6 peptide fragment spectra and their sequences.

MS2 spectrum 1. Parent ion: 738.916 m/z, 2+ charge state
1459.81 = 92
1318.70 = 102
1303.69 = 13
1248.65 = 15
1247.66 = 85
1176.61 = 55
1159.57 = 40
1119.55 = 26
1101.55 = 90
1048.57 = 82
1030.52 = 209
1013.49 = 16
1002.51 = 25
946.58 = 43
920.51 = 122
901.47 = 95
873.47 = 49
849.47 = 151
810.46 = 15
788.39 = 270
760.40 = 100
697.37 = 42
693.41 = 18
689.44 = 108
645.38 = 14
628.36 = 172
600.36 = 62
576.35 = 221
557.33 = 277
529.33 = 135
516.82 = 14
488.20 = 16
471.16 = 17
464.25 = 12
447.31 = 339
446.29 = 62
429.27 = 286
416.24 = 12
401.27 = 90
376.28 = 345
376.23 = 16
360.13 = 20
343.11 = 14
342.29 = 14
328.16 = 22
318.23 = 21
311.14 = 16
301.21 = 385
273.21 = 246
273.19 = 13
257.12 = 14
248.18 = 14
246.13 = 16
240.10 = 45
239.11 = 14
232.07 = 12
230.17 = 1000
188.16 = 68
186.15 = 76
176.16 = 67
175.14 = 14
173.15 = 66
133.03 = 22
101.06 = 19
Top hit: (+229.16)-AQQAC(+57.02)IEAK(+229.16) (confident, 99%)
Bond coverage: 8 of 8 | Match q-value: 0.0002 | Order not fixed by the main ion series: none
Ions assigned:
1459.81 = 92 [none]
1318.70 = 102 [none]
1303.69 = 13 [none]
1248.65 = 15 [none]
1247.66 = 85 [none]
1176.61 = 55 [none]
1159.57 = 40 [none]
1119.55 = 26 [none]
1101.55 = 90 [b8+]
1048.57 = 82 [y7+]
1030.52 = 209 [b7+]
1013.49 = 16 [b7-NH3+]
1002.51 = 25 [none]
946.58 = 43 [none]
920.51 = 122 [y6+]
901.47 = 95 [b6+]
873.47 = 49 [none]
849.47 = 151 [y5+]
810.46 = 15 [none]
788.39 = 270 [b5+]
760.40 = 100 [a5+]
697.37 = 42 [none]
693.41 = 18 [none]
689.44 = 108 [y4+]
645.38 = 14 [none]
628.36 = 172 [b4+]
600.36 = 62 [a4+]
576.35 = 221 [y3+]
557.33 = 277 [b3+]
529.33 = 135 [a3+]
516.82 = 14 [none]
488.20 = 16 [internal-QQAC(+57.02)]
471.16 = 17 [none]
464.25 = 12 [none]
447.31 = 339 [y2+]
446.29 = 62 [none]
429.27 = 286 [b2+]
416.24 = 12 [none]
401.27 = 90 [a2+]
376.28 = 345 [y1+]
376.23 = 16 [none]
360.13 = 20 [internal-QAC(+57.02)]
343.11 = 14 [none]
342.29 = 14 [none]
328.16 = 22 [internal-QQA]
318.23 = 21 [none]
311.14 = 16 [none]
301.21 = 385 [b1+]
273.21 = 246 [a1+]
273.19 = 13 [none]
257.12 = 14 [internal-QQ]
248.18 = 14 [none]
246.13 = 16 [none]
240.10 = 45 [none]
239.11 = 14 [none]
232.07 = 12 [internal-AC(+57.02)]
230.17 = 1000 [intact tag]
188.16 = 68 [none]
186.15 = 76 [none]
176.16 = 67 [none]
175.14 = 14 [none]
173.15 = 66 [none]
133.03 = 22 [none]
101.06 = 19 [none]

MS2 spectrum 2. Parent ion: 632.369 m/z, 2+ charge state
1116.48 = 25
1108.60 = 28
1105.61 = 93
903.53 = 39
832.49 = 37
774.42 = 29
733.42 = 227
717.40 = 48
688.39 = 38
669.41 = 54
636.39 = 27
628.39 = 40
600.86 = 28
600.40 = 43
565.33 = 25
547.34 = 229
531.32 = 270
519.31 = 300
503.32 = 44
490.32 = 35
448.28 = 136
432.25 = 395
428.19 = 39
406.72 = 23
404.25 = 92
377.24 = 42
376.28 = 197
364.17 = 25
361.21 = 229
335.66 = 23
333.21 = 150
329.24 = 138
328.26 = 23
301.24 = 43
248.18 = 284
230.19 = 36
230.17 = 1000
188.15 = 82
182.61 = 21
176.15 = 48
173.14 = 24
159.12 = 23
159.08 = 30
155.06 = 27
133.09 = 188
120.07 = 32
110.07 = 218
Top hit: (+229.16)-MAVWGNK(+229.16) (confident, 99%)
Bond coverage: 6 of 6 | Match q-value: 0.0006 | Order not fixed by the main ion series: none
Ions assigned:
1116.48 = 25 [none]
1108.60 = 28 [none]
1105.61 = 93 [none]
903.53 = 39 [y6+]
832.49 = 37 [y5+]
774.42 = 29 [b5+]
733.42 = 227 [y4+]
717.40 = 48 [b4+]
688.39 = 38 [none]
669.41 = 54 [none]
636.39 = 27 [none]
628.39 = 40 [none]
600.86 = 28 [none]
600.40 = 43 [none]
565.33 = 25 [none]
547.34 = 229 [y3+]
531.32 = 270 [b3+]
519.31 = 300 [none]
503.32 = 44 [a3+]
490.32 = 35 [y2+]
448.28 = 136 [none]
432.25 = 395 [b2+]
428.19 = 39 [none]
406.72 = 23 [none]
404.25 = 92 [a2+]
377.24 = 42 [none]
376.28 = 197 [y1+]
364.17 = 25 [none]
361.21 = 229 [b1+]
335.66 = 23 [none]
333.21 = 150 [a1+]
329.24 = 138 [none]
328.26 = 23 [none]
301.24 = 43 [none]
248.18 = 284 [none]
230.19 = 36 [none]
230.17 = 1000 [intact tag]
188.15 = 82 [none]
182.61 = 21 [none]
176.15 = 48 [none]
173.14 = 24 [none]
159.12 = 23 [none]
159.08 = 30 [none]
155.06 = 27 [none]
133.09 = 188 [none]
120.07 = 32 [none]
110.07 = 218 [none]

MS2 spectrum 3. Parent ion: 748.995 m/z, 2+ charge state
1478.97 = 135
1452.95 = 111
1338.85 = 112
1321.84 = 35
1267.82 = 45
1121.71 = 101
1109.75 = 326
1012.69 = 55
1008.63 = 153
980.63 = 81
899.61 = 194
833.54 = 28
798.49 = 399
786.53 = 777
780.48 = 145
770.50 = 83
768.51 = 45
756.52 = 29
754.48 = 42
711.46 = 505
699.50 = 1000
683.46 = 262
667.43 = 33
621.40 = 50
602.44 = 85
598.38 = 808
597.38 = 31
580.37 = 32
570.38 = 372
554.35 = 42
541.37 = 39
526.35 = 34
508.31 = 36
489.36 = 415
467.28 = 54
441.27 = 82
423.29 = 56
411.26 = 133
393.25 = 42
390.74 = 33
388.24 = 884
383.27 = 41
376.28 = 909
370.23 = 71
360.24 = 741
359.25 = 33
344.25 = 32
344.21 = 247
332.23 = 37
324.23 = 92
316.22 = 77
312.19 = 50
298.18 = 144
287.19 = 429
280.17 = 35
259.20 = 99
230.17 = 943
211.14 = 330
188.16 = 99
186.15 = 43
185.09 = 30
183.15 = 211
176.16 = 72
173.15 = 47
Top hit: (+229.16)-GTPLISPLIK(+229.16) (confident, 99%)
Bond coverage: 9 of 9 | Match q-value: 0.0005 | Order not fixed by the main ion series: none
Ions assigned:
1478.97 = 135 [none]
1452.95 = 111 [none]
1338.85 = 112 [none]
1321.84 = 35 [none]
1267.82 = 45 [none]
1121.71 = 101 [b9+]
1109.75 = 326 [y8+]
1012.69 = 55 [y7+]
1008.63 = 153 [b8+]
980.63 = 81 [a8+]
899.61 = 194 [y6+]
833.54 = 28 [none]
798.49 = 399 [b6+]
786.53 = 777 [y5+]
780.48 = 145 [b6-H2O+]
770.50 = 83 [a6+]
768.51 = 45 [y5-H2O+]
756.52 = 29 [none]
754.48 = 42 [none]
711.46 = 505 [b5+]
699.50 = 1000 [y4+]
683.46 = 262 [a5+]
667.43 = 33 [none]
621.40 = 50 [internal-PLISPL]
602.44 = 85 [y3+]
598.38 = 808 [b4+]
597.38 = 31 [none]
580.37 = 32 [b4-H2O+]
570.38 = 372 [a4+]
554.35 = 42 [none]
541.37 = 39 [none]
526.35 = 34 [none]
508.31 = 36 [internal-PLISP]
489.36 = 415 [y2+]
467.28 = 54 [b3-H2O+]
441.27 = 82 [none]
423.29 = 56 [none]
411.26 = 133 [internal-PLIS]
393.25 = 42 [none]
390.74 = 33 [none]
388.24 = 884 [b2+]
383.27 = 41 [none]
376.28 = 909 [y1+]
370.23 = 71 [b2-H2O+]
360.24 = 741 [a2+]
359.25 = 33 [y1-NH3+]
344.25 = 32 [none]
344.21 = 247 [none]
332.23 = 37 [none]
324.23 = 92 [internal-PLI]
316.22 = 77 [none]
312.19 = 50 [internal-TPL]
298.18 = 144 [internal-ISP]
287.19 = 429 [b1+]
280.17 = 35 [internal-ISP-H2O]
259.20 = 99 [a1+]
230.17 = 943 [intact tag]
211.14 = 330 [internal-PL]
188.16 = 99 [none]
186.15 = 43 [none]
185.09 = 30 [internal-SP]
183.15 = 211 [internal-PL-CO]
176.16 = 72 [none]
173.15 = 47 [none]

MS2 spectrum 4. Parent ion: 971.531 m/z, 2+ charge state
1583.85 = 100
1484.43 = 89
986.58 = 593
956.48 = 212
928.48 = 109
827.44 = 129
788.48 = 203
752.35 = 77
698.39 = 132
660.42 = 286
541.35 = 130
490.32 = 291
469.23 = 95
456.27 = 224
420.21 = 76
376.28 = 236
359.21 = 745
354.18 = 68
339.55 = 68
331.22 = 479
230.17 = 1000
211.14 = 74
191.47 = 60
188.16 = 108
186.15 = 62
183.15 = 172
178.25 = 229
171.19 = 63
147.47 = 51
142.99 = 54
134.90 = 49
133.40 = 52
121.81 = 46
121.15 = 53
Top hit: (+229.16)-EPIEEEPTGAGLNK(+229.16) (confident, 99%)
Bond coverage: 9 of 13 | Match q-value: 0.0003 | Order not fixed by the main ion series: I3-E4, P7-T8, G9-A10, G11-L12
Ions assigned:
1583.85 = 100 [y13+]
1484.43 = 89 [none]
986.58 = 593 [y8+]
956.48 = 212 [b6+]
928.48 = 109 [a6+]
827.44 = 129 [b5+]
788.48 = 203 [y6+]
752.35 = 77 [none]
698.39 = 132 [b4+]
660.42 = 286 [y4+]
541.35 = 130 [a3+]
490.32 = 291 [y2+]
469.23 = 95 [internal-PIEE]
456.27 = 224 [b2+]
420.21 = 76 [none]
376.28 = 236 [y1+]
359.21 = 745 [b1+]
354.18 = 68 [none]
339.55 = 68 [none]
331.22 = 479 [a1+]
230.17 = 1000 [intact tag]
211.14 = 74 [internal-PI]
191.47 = 60 [none]
188.16 = 108 [none]
186.15 = 62 [none]
183.15 = 172 [internal-PI-CO]
178.25 = 229 [none]
171.19 = 63 [none]
147.47 = 51 [none]
142.99 = 54 [none]
134.90 = 49 [none]
133.40 = 52 [none]
121.81 = 46 [none]
121.15 = 53 [none]

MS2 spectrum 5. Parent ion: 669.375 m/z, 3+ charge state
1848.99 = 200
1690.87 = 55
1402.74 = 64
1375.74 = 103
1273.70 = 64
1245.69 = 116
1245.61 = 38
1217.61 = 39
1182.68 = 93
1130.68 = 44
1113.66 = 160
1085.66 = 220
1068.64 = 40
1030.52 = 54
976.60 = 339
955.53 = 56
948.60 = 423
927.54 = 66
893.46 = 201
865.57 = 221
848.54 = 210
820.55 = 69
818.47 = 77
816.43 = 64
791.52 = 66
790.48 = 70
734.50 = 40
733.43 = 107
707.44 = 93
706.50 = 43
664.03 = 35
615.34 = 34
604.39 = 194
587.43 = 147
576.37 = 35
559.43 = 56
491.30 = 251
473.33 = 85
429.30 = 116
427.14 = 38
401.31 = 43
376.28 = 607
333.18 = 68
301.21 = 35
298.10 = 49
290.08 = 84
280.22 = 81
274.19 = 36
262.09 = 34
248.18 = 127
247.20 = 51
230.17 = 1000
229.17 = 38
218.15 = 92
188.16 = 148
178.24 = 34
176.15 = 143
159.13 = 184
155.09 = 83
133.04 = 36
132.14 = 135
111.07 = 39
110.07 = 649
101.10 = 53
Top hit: (+229.16)-K(+229.16)FGGQHC(+57.02)EIDK(+229.16) (confident, 99%)
Bond coverage: 10 of 10 | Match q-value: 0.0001 | Order not fixed by the main ion series: none
Ions assigned:
1848.99 = 200 [none]
1690.87 = 55 [none]
1402.74 = 64 [b8+]
1375.74 = 103 [none]
1273.70 = 64 [b7+]
1245.69 = 116 [a7+]
1245.61 = 38 [none]
1217.61 = 39 [none]
1182.68 = 93 [none]
1130.68 = 44 [none]
1113.66 = 160 [b6+]
1085.66 = 220 [a6+]
1068.64 = 40 [none]
1030.52 = 54 [y6+]
976.60 = 339 [b5+]
955.53 = 56 [none]
948.60 = 423 [a5+]
927.54 = 66 [none]
893.46 = 201 [y5+]
865.57 = 221 [none]
848.54 = 210 [b4+]
820.55 = 69 [a4+]
818.47 = 77 [none]
816.43 = 64 [none]
791.52 = 66 [b3+]
790.48 = 70 [none]
734.50 = 40 [b2+]
733.43 = 107 [y4+]
707.44 = 93 [none]
706.50 = 43 [a2+]
664.03 = 35 [none]
615.34 = 34 [none]
604.39 = 194 [y3+]
587.43 = 147 [b1+]
576.37 = 35 [none]
559.43 = 56 [a1+]
491.30 = 251 [y2+]
473.33 = 85 [none]
429.30 = 116 [none]
427.14 = 38 [internal-HC(+57.02)E]
401.31 = 43 [none]
376.28 = 607 [y1+]
333.18 = 68 [none]
301.21 = 35 [none]
298.10 = 49 [none]
290.08 = 84 [none]
280.22 = 81 [none]
274.19 = 36 [none]
262.09 = 34 [none]
248.18 = 127 [none]
247.20 = 51 [none]
230.17 = 1000 [intact tag]
229.17 = 38 [none]
218.15 = 92 [none]
188.16 = 148 [none]
178.24 = 34 [none]
176.15 = 143 [none]
159.13 = 184 [none]
155.09 = 83 [none]
133.04 = 36 [none]
132.14 = 135 [none]
111.07 = 39 [none]
110.07 = 649 [imm H]
101.10 = 53 [none]

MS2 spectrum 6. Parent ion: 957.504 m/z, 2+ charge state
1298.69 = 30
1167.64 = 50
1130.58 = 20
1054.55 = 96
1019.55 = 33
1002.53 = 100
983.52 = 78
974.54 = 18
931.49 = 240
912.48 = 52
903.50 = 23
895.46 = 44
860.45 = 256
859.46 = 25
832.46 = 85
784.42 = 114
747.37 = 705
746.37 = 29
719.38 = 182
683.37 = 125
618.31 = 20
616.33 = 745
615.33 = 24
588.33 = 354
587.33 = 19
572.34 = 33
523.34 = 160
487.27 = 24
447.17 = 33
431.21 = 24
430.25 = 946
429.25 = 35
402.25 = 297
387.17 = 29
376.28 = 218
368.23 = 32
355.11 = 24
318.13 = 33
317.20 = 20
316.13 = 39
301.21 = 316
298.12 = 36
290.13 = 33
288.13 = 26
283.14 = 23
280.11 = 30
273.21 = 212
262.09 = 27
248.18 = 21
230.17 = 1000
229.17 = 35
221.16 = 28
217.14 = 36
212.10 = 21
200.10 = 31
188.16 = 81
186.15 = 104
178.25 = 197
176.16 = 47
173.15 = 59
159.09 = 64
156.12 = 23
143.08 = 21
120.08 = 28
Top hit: (+229.16)-AEWMIAAQTC(+57.02)FK(+229.16) (confident, 99%)
Bond coverage: 11 of 11 | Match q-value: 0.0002 | Order not fixed by the main ion series: none
Ions assigned:
1298.69 = 30 [y9+]
1167.64 = 50 [y8+]
1130.58 = 20 [b8+]
1054.55 = 96 [y7+]
1019.55 = 33 [none]
1002.53 = 100 [b7+]
983.52 = 78 [y6+]
974.54 = 18 [a7+]
931.49 = 240 [b6+]
912.48 = 52 [y5+]
903.50 = 23 [a6+]
895.46 = 44 [y5-NH3+]
860.45 = 256 [b5+]
859.46 = 25 [none]
832.46 = 85 [a5+]
784.42 = 114 [y4+]
747.37 = 705 [b4+]
746.37 = 29 [none]
719.38 = 182 [a4+]
683.37 = 125 [y3+]
618.31 = 20 [none]
616.33 = 745 [b3+]
615.33 = 24 [none]
588.33 = 354 [a3+]
587.33 = 19 [none]
572.34 = 33 [none]
523.34 = 160 [y2+]
487.27 = 24 [none]
447.17 = 33 [internal-EWM]
431.21 = 24 [internal-WMI]
430.25 = 946 [b2+]
429.25 = 35 [none]
402.25 = 297 [a2+]
387.17 = 29 [none]
376.28 = 218 [y1+]
368.23 = 32 [none]
355.11 = 24 [none]
318.13 = 33 [internal-WM]
317.20 = 20 [none]
316.13 = 39 [internal-EW]
301.21 = 316 [b1+]
298.12 = 36 [internal-EW-H2O]
290.13 = 33 [internal-WM-CO]
288.13 = 26 [internal-EW-CO]
283.14 = 23 [none]
280.11 = 30 [none]
273.21 = 212 [a1+]
262.09 = 27 [internal-TC(+57.02)]
248.18 = 21 [none]
230.17 = 1000 [intact tag]
229.17 = 35 [none]
221.16 = 28 [none]
217.14 = 36 [none]
212.10 = 21 [none]
200.10 = 31 [internal-AQ]
188.16 = 81 [none]
186.15 = 104 [none]
178.25 = 197 [none]
176.16 = 47 [none]
173.15 = 59 [none]
159.09 = 64 [imm W]
156.12 = 23 [none]
143.08 = 21 [internal-AA]
120.08 = 28 [imm F]

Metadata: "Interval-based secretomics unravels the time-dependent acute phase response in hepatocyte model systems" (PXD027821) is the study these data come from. The sample derives from Homo sapiens. Digestion: trypsin. Note that the instrument was Q Exactive.